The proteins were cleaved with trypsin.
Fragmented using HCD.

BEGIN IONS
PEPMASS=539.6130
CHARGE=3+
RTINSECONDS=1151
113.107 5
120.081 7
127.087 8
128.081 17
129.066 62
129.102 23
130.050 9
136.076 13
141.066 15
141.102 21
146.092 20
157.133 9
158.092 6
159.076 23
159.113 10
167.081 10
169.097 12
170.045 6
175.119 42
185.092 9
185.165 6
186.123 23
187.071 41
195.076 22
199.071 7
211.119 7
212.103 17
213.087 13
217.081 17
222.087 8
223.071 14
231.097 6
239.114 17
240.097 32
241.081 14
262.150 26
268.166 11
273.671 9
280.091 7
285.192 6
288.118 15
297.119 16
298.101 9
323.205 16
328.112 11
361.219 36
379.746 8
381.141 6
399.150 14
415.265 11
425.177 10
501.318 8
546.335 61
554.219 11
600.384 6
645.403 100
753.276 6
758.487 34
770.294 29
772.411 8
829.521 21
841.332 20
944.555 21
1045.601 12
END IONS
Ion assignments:
y1 175.119
y2 262.150
y3 361.219
y4 546.335
y4²⁺ 273.671
y5 645.403
y5²⁺ 323.205
y6 758.487
y6²⁺ 379.746
y7 829.521
y7²⁺ 415.265
y8 944.555
y9 1045.601
y1-NH3 158.092
b2-H2O 239.114
b2-NH3 240.097
b3-NH3 297.119
b4-H2O 425.177
b5-H2O 554.219
b7-H2O 770.294
b8-H2O 841.332
GE-CO internal 159.076
GE internal 187.071
TD-H2O internal 199.071
ET-H2O internal 213.087
TD internal 217.081
ET internal 231.097
VK(cam) internal 285.192
TDA internal 288.118
Best candidate: QQGEETDAIVK(cam)VSR
Certainty: 0.90
Backbone bonds with an ion: 9 of 13
Residues whose order the peaks leave open: Q1-E5